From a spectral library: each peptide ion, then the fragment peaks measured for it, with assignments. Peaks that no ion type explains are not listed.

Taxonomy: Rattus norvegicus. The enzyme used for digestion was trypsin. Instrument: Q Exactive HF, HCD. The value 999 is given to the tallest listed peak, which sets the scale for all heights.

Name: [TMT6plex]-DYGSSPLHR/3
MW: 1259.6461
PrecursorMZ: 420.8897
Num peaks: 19
110.072 999 Imm-H
112.087 92 Imm-R-NH3
136.076 84 Imm-Y
158.093 63 y1-NH3
175.119 475 y1
230.171 793 whole tag
261.660 191 y4(2+)
305.175 91 y5(2+)
312.178 204 y2
345.198 454 b1
425.261 178 y3
508.258 130 b2
522.315 415 y4
565.285 211 b3
609.343 244 y5
634.304 201 b4-H2O
652.317 204 b4
711.354 100 a5
739.345 81 b5
Est. probability: 99%